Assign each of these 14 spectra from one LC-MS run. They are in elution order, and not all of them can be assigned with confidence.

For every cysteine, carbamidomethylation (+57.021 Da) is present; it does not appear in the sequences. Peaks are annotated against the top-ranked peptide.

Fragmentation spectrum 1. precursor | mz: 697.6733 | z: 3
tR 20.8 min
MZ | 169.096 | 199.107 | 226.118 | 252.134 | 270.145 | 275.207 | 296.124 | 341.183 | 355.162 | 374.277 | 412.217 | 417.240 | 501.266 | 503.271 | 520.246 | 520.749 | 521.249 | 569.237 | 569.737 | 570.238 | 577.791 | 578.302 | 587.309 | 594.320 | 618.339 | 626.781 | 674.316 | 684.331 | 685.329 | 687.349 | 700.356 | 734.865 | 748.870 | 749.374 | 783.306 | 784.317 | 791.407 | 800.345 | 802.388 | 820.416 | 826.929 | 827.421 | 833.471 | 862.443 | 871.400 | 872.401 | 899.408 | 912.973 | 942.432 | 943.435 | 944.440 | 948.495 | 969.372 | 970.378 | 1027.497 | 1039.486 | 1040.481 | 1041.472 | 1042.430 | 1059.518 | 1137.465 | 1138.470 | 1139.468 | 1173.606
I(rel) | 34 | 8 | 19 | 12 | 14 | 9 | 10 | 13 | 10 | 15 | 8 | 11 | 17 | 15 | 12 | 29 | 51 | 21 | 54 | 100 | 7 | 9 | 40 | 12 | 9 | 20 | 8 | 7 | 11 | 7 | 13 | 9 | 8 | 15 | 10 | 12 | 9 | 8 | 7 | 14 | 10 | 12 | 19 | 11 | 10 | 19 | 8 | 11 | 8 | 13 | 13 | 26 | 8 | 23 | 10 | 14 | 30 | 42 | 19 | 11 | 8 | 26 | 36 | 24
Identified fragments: b2 = 169.096; b3-H2O = 252.134; b3 = 270.145; y2 = 275.207; b4 = 341.183; internal-EPQ = 355.162; y3 = 374.277; b5 = 412.217; y7 2+ = 417.240; y10-H2O 2+ = 578.302; y10 2+ = 587.309; b7-H3PO4 = 594.320; y5 = 618.339; y12 2+ = 700.356; y13-H3PO4 2+ = 734.865; y14-H3PO4 2+ = 791.407; b9-H3PO4 = 820.416; y15-H3PO4 2+ = 826.929; y7 = 833.471; y16-H3PO4 2+ = 862.443; y17-H3PO4 2+ = 912.973; y8 = 948.495; y9-NH3 = 1059.518; y10 = 1173.606
Rank 1: APTAALS[+79.9663]PEPQDSKEDVKK, probability 99%
Monoisotopic mass: 2089.9933 Da
Observed mass: 2089.998 Da

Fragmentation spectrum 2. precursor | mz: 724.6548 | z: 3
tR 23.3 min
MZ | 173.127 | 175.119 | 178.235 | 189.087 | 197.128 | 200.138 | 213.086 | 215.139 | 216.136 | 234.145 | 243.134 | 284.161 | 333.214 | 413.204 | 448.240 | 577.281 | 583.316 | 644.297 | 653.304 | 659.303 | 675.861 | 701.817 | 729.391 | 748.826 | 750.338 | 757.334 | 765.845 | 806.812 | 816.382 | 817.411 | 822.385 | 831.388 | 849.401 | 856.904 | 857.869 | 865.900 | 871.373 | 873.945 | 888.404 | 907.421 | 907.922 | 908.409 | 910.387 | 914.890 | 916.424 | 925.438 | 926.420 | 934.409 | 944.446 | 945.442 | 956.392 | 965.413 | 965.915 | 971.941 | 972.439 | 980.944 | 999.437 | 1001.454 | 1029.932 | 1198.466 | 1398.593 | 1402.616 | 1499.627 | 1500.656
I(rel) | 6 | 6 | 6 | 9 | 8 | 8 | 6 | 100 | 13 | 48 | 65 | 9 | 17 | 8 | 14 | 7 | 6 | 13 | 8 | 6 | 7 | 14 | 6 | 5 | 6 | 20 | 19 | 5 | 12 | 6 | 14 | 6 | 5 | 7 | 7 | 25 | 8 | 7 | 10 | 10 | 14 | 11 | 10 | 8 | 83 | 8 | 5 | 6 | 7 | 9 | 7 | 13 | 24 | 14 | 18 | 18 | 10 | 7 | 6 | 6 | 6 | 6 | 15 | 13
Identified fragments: internal-TS = 189.087; a2 = 215.139; y2-H2O = 216.136; y2 = 234.145; b2 = 243.134; y3 = 333.214; b4-H2O = 413.204; y4 = 448.240; y5 = 577.281; y12-H3PO4 2+ = 644.297; y13-H3PO4 2+ = 701.817; y14-H3PO4 2+ = 765.845; y15-H3PO4 2+ = 822.385; y8-H3PO4 = 831.388; y16-H3PO4 2+ = 865.900; y15 2+ = 871.373; y9-H3PO4 = 888.404; y16 2+ = 914.890; y17-H3PO4 2+ = 916.424; y17 2+ = 965.413; y17 2+ isotope = 965.915; y18-H3PO4 2+ = 980.944; y18 2+ = 1029.932; y13-H3PO4 = 1402.616
Rank 1: LETSLQDRDQGGS[+79.9663]QEDVSK, probability 99%
Monoisotopic mass: 2170.9380 Da
Organism: Mus musculus
Observed mass: 2170.943 Da

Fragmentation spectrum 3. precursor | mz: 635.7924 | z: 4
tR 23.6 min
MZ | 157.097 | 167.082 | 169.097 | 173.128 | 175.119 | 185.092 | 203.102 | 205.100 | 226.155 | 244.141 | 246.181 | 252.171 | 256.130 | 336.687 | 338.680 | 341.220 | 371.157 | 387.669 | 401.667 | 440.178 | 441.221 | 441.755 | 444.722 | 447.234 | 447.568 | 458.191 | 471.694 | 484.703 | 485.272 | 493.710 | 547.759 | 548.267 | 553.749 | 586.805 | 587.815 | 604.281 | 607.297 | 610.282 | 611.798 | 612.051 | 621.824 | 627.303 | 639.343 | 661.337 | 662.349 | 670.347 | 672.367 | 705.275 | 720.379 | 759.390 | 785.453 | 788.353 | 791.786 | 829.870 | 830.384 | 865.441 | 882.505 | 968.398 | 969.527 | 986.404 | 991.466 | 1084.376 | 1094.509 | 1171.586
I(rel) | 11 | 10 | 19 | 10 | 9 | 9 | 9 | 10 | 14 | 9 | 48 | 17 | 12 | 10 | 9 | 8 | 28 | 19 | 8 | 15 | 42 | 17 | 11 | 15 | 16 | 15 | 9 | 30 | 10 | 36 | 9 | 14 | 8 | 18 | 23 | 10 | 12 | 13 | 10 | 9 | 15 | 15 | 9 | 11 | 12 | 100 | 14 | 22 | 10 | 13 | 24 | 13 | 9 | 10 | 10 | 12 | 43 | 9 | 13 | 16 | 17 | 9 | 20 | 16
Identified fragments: b2 = 244.141; y2 = 246.181; internal-PAS = 256.130; internal-PASD = 371.157; b7-H3PO4 2+ = 401.667; b4-H3PO4 = 441.221; y8 2+ = 441.755; y13 3+ = 447.234; y13 3+ isotope = 447.568; internal-PASDS = 458.191; y9 2+ = 485.272; y12 2+ = 621.824; internal-PAKQDV = 639.343; y13-H2O 2+ = 661.337; y13 2+ = 670.347; b6-H3PO4 = 705.275; y7 = 785.453; y8 = 882.505; y11 = 1171.586
Rank 1: RSS[+79.9663]QPS[+79.9663]PTTVPASDSPPAKQDVK, probability 90% / RS[+79.9663]SQPS[+79.9663]PTTVPASDSPPAKQDVK, probability 10%
Positional isomers that this scan does not fully resolve.
Monoisotopic mass: 2539.1357 Da
Organism: Mus musculus
Observed mass: 2539.140 Da

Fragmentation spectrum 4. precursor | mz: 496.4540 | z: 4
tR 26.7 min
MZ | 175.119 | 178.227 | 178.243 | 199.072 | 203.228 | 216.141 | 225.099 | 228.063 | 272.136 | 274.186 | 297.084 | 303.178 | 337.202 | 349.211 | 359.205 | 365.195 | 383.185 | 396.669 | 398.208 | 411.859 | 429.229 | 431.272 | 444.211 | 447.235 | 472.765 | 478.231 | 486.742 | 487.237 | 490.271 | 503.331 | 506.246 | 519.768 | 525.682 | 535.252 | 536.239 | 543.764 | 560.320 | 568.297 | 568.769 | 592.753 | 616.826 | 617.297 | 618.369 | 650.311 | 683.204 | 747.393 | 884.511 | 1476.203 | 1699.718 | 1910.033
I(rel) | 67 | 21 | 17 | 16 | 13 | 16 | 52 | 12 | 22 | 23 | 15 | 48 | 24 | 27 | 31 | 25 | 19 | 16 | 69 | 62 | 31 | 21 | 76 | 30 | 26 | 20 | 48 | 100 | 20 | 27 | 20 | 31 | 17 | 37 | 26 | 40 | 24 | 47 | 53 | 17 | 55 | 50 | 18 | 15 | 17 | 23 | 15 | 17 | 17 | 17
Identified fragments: y1 = 175.119; y4 2+ = 216.141; b2 = 225.099; y3 = 303.178; y6 2+ = 337.202; a3 = 383.185; y8-H3PO4 2+ = 429.229; y4 = 431.272; y9-H3PO4 2+ = 486.742; y10-H3PO4 2+ = 543.764; y5 = 560.320; y10 2+ = 592.753
Rank 1: SHWDDGTNDS[+79.9663]DLEKGAR, probability 99%
Monoisotopic mass: 1981.7803 Da
Organism: Mus musculus
Observed mass: 1981.787 Da

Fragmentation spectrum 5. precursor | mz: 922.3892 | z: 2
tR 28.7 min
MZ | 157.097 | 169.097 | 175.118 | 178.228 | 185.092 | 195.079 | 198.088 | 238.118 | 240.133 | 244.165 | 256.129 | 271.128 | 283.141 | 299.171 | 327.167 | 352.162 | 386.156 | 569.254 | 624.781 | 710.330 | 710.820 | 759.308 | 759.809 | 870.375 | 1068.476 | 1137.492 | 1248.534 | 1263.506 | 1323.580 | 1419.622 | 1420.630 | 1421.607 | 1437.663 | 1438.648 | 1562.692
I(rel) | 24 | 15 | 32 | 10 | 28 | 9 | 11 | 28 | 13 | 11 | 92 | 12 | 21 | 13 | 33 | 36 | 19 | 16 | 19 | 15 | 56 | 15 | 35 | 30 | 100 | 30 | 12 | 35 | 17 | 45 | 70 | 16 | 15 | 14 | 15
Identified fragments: a2 = 157.097; internal-PA = 169.097; y1 = 175.118; b2 = 185.092; b3-H2O = 238.118; internal-PAA = 240.133; b3 = 256.129; internal-PGQ = 283.141; a4 = 299.171; b4 = 327.167; y10-H3PO4 2+ = 569.254; y13 2+ = 759.308; y7 = 870.375; y9 = 1068.476; y10-H3PO4 = 1137.492; y13-H3PO4 = 1419.622; y13-H3PO4 isotope = 1420.630
Rank 1: SPAAPGQS[+79.9663]PTGSVCYER, probability 90%
Monoisotopic mass: 1842.7608 Da
Organism: Mus musculus
Observed mass: 1842.764 Da

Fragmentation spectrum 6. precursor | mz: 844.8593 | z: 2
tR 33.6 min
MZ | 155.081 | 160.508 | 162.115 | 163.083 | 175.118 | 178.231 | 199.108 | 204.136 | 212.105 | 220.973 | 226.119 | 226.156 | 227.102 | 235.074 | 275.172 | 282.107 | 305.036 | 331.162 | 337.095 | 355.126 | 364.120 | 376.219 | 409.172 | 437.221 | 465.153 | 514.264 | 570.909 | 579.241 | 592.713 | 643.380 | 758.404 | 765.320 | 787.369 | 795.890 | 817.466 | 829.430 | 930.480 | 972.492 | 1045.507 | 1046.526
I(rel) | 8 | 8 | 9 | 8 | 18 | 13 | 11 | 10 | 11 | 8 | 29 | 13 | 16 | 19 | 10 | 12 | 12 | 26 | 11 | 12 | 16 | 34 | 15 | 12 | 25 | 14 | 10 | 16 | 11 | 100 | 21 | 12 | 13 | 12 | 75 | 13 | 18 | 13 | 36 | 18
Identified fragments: b2 = 235.074; y3 = 275.172; b3 = 364.120; y4 = 376.219; y11-H2O 2+ = 514.264; y7 = 643.380; y8 = 758.404; y9 = 829.430; y10 = 930.480; y11 = 1045.507
Rank 1: M[+15.9949]SES[+79.9663]LDTADPAVTGAK, probability 98%
Monoisotopic mass: 1687.7012 Da
Organism: Mus musculus
Observed mass: 1687.704 Da

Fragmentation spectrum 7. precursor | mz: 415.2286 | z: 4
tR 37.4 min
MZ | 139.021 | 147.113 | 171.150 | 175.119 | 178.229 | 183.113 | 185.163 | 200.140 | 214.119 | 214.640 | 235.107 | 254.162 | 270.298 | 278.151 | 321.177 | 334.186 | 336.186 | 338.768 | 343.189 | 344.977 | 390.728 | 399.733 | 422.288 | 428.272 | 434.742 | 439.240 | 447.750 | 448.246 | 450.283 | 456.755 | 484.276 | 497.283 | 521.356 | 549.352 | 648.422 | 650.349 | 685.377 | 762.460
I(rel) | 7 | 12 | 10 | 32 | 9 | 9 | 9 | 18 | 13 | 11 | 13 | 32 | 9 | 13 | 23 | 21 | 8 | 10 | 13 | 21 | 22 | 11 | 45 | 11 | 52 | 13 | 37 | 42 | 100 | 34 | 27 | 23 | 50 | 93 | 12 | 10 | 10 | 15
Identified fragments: y1 = 175.119; internal-VN = 214.119; y3 2+ = 214.640; b2 = 254.162; b3-NH3 = 334.186; y6-H3PO4 2+ = 343.189; y7-H3PO4 2+ = 399.733; a4 = 422.288; y3 = 428.272; b4 = 450.283; y8-H3PO4 2+ = 456.755; a5 = 521.356; b5 = 549.352; b6 = 648.422; y6-H3PO4 = 685.377; b7 = 762.460
Rank 1: RPPVVVNLSTS[+79.9663]PRR, probability 70% / RPPVVVNLS[+79.9663]TSPRR, probability 20% / RPPVVVNLST[+79.9663]SPRR, probability 10%
Positional isomers that this scan does not fully resolve.
Organism: Mus musculus
Observed mass: 1656.885 Da

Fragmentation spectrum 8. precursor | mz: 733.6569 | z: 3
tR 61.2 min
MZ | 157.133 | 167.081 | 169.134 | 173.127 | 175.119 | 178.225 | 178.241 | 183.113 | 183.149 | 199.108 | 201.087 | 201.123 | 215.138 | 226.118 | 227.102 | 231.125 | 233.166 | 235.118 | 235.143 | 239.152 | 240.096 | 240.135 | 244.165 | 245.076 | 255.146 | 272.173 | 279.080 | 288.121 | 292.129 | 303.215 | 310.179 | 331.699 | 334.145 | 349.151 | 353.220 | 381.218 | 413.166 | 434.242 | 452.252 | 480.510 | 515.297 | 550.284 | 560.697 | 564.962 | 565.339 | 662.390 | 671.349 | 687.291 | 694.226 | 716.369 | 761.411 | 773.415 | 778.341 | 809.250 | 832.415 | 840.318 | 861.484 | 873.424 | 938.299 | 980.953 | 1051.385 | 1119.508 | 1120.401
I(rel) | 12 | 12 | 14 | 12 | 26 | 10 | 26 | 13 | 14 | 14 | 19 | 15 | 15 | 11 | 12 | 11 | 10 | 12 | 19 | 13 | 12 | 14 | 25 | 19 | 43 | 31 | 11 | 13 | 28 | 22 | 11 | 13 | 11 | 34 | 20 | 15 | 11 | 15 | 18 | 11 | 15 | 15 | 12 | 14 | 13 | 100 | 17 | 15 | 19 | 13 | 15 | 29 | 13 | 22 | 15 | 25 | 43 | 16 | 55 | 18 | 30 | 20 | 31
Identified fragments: internal-SAE = 288.121; y2 = 310.179; y6 2+ = 331.699; internal-PIAA = 353.220; y3 = 381.218; y4-H2O = 434.242; y4 = 452.252; b9-H2O 2+ = 560.697; y5 = 565.339; y6 = 662.390; b5 = 694.226; y7-NH3 = 773.415; b6 = 809.250; y8 = 861.484; b7 = 938.299; b8 = 1051.385; b9-H2O = 1120.401
Rank 1: HY[+79.9663]SPEDELSAEAQPIAAYK, probability 55% / HYS[+79.9663]PEDELSAEAQPIAAYK, probability 35%
Positional isomers that this scan does not fully resolve.
Observed mass: 2197.949 Da

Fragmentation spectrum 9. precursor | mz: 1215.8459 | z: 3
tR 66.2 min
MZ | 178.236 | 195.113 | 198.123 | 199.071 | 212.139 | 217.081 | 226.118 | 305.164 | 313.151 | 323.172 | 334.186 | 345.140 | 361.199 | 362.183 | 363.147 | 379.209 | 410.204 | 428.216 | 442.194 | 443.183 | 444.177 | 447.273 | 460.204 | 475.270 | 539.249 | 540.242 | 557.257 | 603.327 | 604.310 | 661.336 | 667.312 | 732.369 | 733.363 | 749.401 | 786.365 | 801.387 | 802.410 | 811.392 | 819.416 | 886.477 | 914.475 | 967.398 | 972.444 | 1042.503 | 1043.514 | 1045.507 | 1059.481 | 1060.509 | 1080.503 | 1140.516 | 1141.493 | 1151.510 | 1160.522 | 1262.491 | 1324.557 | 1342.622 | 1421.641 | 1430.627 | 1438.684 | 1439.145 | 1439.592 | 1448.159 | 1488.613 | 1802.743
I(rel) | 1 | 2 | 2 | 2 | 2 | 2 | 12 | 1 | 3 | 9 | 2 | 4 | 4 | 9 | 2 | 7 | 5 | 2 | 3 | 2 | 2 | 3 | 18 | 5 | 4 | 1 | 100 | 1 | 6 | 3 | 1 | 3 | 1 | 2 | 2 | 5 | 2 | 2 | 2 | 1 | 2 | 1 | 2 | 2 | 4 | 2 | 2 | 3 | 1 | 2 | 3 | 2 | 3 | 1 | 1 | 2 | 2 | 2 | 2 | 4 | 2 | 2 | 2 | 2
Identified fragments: internal-PP = 195.113; internal-QP-CO = 198.123; y2-H2O = 217.081; internal-QP = 226.118; internal-PQS = 313.151; internal-QPP = 323.172; y3-H2O = 345.140; b3-H2O = 361.199; b3-NH3 = 362.183; y3 = 363.147; b3 = 379.209; internal-PPQS = 410.204; y4-H2O = 442.194; y4 = 460.204; b4-NH3 = 475.270; y5-H2O = 539.249; y5 = 557.257; b5-H2O = 603.327; b5-NH3 = 604.310; b6-NH3 = 661.336; y6-H2O = 667.312; b7-NH3 = 732.369; b7 = 749.401; y7 = 786.365; b17 2+ = 967.398; b10-H2O = 1140.516; b10-NH3 = 1141.493
Rank 1: QLHIEGAS[+79.9663]LELSDDDTESKTS[+79.9663]DVNDTQPPQSE, probability 15% / QLHIEGAS[+79.9663]LELSDDDTES[+79.9663]KTSDVNDTQPPQSE, probability 15% / QLHIEGAS[+79.9663]LELS[+79.9663]DDDTESKTSDVNDTQPPQSE, probability 10% / QLHIEGAS[+79.9663]LELSDDDTESKT[+79.9663]SDVNDTQPPQSE, probability 10% / something unlisted, probability 50%
Positional isomers that this scan does not fully resolve.
Observed mass: 3644.516 Da

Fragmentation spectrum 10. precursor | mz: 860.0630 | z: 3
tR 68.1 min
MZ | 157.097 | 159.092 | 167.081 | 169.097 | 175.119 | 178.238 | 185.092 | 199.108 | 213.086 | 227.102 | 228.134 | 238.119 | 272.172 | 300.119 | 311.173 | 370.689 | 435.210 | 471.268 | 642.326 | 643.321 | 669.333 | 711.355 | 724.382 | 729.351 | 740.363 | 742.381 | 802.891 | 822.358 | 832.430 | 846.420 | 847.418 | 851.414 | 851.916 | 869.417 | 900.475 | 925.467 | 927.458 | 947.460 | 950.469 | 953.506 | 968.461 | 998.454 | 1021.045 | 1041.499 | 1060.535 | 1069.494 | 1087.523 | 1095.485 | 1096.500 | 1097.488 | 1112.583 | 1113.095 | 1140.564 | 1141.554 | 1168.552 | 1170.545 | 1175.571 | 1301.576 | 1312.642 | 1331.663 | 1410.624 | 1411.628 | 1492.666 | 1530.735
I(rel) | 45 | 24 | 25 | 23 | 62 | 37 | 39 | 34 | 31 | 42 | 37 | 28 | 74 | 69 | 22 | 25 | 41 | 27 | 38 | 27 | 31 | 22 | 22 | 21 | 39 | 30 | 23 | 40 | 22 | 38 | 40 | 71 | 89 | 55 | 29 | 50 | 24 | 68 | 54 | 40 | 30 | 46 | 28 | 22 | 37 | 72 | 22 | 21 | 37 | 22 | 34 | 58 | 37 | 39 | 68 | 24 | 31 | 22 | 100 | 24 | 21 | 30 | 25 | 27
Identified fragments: W immonium = 159.092; y1 = 175.119; y2 = 272.172; internal-PAAA = 311.173; b8 2+ = 370.689; b9 2+ = 435.210; b7 = 669.333; b8 = 740.363; y6-H2O = 822.358; b9-H2O = 851.414; b9 = 869.417; y8-H3PO4 = 900.475; b10 = 998.454; a11 = 1041.499; b11 = 1069.494; a12 = 1140.564; b12 = 1168.552; y11-H3PO4 = 1312.642; y11 = 1410.624; y11 isotope = 1411.628; y12-NH3 = 1492.666
Rank 1: DRASPAAAEEAVPEWASCLKS[+79.9663]PR, probability 85% / DRASPAAAEEAVPEWAS[+79.9663]CLKSPR, probability 5%
Positional isomers that this scan does not fully resolve.
Monoisotopic mass: 2577.1683 Da
Organism: Mus musculus
Observed mass: 2577.167 Da

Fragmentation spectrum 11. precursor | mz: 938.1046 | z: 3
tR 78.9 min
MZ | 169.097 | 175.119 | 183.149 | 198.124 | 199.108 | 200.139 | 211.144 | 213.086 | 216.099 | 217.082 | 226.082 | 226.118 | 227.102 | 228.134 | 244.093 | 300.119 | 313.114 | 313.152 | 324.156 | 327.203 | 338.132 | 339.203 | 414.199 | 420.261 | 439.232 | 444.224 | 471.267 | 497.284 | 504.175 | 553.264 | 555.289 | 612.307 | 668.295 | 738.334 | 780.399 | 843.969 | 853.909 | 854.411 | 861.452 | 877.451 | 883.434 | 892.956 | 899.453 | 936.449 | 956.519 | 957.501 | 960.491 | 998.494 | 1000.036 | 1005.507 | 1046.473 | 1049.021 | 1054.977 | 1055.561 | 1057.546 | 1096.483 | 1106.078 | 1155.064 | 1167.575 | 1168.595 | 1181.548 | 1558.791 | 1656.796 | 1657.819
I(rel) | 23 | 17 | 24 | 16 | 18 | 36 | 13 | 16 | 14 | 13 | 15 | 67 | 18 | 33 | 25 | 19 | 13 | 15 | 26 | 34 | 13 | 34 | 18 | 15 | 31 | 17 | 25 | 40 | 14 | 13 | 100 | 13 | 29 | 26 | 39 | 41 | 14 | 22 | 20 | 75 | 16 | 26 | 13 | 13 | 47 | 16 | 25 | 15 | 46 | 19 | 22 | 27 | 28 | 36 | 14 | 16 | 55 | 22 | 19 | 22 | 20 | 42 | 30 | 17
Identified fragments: y1 = 175.119; internal-GVA = 228.134; internal-SPD = 300.119; internal-SPQ = 313.152; internal-PPE = 324.156; internal-QPL = 339.203; b4 = 504.175; y10 2+ = 553.264; y5 = 555.289; y17-H3PO4 2+ = 843.969; y17 2+ = 892.956; y19-H3PO4 2+ = 956.519; y20-H3PO4 2+ = 1000.036; y19 2+ = 1005.507; y20 2+ = 1049.021; y21-H3PO4 2+ = 1057.546; y22-H3PO4 2+ = 1106.078; y22 2+ = 1155.064
Rank 1: [+42.0106]-MENSPDSPQPLELGVAAGRVS[+79.9663]PPEGR, probability 90%
Monoisotopic mass: 2811.2899 Da
Organism: Mus musculus
Observed mass: 2811.292 Da

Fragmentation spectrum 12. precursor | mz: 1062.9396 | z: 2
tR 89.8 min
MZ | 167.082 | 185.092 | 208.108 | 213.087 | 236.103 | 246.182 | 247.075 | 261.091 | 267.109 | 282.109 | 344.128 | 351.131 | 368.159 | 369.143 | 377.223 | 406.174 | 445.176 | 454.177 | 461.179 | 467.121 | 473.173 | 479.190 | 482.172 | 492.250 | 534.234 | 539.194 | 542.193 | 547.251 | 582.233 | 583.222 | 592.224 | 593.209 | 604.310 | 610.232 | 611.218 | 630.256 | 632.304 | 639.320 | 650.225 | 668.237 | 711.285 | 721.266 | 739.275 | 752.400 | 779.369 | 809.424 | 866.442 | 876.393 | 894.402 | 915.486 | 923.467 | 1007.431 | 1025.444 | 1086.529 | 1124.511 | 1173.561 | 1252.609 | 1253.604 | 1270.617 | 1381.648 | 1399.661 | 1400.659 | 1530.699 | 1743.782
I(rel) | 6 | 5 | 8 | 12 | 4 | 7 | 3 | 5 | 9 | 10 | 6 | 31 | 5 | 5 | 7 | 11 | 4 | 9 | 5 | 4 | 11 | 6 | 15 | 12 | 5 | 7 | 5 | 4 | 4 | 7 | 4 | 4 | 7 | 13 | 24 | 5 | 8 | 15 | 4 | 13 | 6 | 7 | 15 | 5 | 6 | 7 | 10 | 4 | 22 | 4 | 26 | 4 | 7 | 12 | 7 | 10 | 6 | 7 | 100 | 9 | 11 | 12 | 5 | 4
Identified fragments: y2 = 246.182; internal-PDM = 344.128; y3 = 377.223; internal-MEPS = 445.176; internal-SS[+79.9663]PD = 467.121; internal-PDME = 473.173; y4 = 492.250; y5 = 639.320; y6 = 752.400; y7 = 809.424; y8 = 866.442; y9 = 923.467; y10 = 1086.529; y11 = 1173.561; y12-H2O = 1252.609; y12-H2O isotope = 1253.604; y12 = 1270.617; y13-H2O = 1381.648; y13 = 1399.661; y13 isotope = 1400.659; y14 = 1530.699
Rank 1: GASS[+79.9663]PDMEPSYGGGLFDMVK, probability 85% / GAS[+79.9663]SPDMEPSYGGGLFDMVK, probability 15%
Positional isomers that this scan does not fully resolve.
Monoisotopic mass: 2123.8581 Da
Organism: Mus musculus
Observed mass: 2123.865 Da

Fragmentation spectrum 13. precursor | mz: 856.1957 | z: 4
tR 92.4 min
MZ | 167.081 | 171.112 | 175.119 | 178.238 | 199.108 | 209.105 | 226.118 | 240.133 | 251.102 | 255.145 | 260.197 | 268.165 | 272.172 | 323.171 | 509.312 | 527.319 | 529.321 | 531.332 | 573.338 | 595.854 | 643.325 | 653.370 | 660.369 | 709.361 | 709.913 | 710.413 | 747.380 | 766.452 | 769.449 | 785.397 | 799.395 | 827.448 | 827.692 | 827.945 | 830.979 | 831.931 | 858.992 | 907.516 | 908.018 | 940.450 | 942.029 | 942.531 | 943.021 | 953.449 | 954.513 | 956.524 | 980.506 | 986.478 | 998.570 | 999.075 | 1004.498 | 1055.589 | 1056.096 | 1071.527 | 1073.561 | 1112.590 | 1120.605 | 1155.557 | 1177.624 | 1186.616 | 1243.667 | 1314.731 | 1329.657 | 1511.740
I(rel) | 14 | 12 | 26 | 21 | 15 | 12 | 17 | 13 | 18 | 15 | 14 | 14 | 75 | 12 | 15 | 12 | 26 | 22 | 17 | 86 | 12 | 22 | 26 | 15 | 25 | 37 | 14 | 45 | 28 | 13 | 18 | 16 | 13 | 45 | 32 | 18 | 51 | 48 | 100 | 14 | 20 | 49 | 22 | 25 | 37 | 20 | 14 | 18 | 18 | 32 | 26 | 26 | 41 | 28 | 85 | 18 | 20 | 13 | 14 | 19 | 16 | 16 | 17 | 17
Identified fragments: y1 = 175.119; y2-NH3 = 255.145; y2 = 272.172; internal-PGQII = 509.312; y9 2+ = 531.332; y10 2+ = 595.854; y11 2+ = 653.370; y12 2+ = 709.913; y12 2+ isotope = 710.413; y13 2+ = 766.452; b7 = 769.449; y15 2+ = 858.992; y16 2+ = 907.516; y16 2+ isotope = 908.018; y17-H3PO4 2+ = 942.029; y18-H3PO4 2+ = 998.570; y18-H3PO4 2+ isotope = 999.075; y19-H3PO4 2+ = 1055.589; y19-H3PO4 2+ isotope = 1056.096
Rank 1: KIGELEVGQMENIS[+79.9663]PGQIIDEPIRPVNIPR, probability 90%
Monoisotopic mass: 3420.7476 Da
Organism: Mus musculus
Observed mass: 3420.754 Da

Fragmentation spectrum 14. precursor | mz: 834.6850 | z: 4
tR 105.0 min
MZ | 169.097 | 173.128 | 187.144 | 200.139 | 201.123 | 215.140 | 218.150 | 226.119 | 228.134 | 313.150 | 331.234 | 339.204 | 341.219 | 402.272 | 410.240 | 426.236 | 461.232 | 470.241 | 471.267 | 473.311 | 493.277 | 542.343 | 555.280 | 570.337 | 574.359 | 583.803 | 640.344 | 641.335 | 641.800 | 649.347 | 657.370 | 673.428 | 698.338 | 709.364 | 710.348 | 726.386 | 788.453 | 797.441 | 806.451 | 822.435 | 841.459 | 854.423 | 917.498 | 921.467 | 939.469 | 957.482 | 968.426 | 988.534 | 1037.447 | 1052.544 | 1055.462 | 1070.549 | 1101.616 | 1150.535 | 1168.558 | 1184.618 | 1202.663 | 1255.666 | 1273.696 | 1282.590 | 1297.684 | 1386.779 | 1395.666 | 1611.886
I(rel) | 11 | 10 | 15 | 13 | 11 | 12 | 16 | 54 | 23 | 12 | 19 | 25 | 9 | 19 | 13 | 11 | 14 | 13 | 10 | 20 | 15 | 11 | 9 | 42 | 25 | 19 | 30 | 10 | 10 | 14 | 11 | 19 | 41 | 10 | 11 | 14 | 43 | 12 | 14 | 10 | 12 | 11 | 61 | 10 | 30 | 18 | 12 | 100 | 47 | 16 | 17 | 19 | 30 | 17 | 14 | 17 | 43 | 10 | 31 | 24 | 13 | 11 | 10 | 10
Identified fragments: internal-TL-CO = 187.144; y2-H2O = 200.139; y2-NH3 = 201.123; internal-TL = 215.140; y2 = 218.150; internal-PQ = 226.119; internal-IN = 228.134; internal-SPQ = 313.150; y3 = 331.234; internal-PQL = 339.204; internal-INL = 341.219; y4 = 402.272; internal-PQLA = 410.240; internal-SPQL = 426.236; b4 = 471.267; y5 = 473.311; a5 = 542.343; b5 = 570.337; y6 = 574.359; b6-NH3 = 640.344; b12 2+ = 641.800; b13-H3PO4 2+ = 649.347; b6 = 657.370; y7 = 673.428; b13 2+ = 698.338; b7-H3PO4 = 726.386; y8 = 788.453; y16-H2O 2+ = 797.441; y16 2+ = 806.451; y17-NH3 2+ = 841.459; y9 = 917.498; b10-H3PO4 = 957.482; b9 = 968.426; y10 = 988.534; b10-H2O = 1037.447; b10 = 1055.462; b11-H3PO4 = 1070.549; y11 = 1101.616; b11-H2O = 1150.535; b12-H3PO4 = 1184.618; y12 = 1202.663; y13 = 1273.696; b12 = 1282.590; b13-H3PO4 = 1297.684; y14 = 1386.779; b13 = 1395.666; y16 = 1611.886
Rank 1: RLSNVSS[+79.9663]SGSINLLESPQLATLAEDVTAALAK, probability 60% / RLSNVSSS[+79.9663]GSINLLESPQLATLAEDVTAALAK, probability 35%
Positional isomers that this scan does not fully resolve.
Organism: Mus musculus
Observed mass: 3334.711 Da

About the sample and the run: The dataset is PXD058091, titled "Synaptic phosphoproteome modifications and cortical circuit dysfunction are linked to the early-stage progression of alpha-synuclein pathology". Biological source: Mus musculus. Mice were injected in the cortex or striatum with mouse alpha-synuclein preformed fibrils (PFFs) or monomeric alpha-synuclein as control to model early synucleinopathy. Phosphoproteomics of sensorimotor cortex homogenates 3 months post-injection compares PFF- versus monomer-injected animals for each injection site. Conditions of this sample: strain: C57; material: sensorimotor cortex homogenate; treatment: monomeric alpha-synuclein (control); time: 3 months post-injection; extract: phosphopeptide enrichment (PolyMAC). The enzyme used for digestion was trypsin. Instrument: Orbitrap Fusion Lumos (fragmentation by HCD).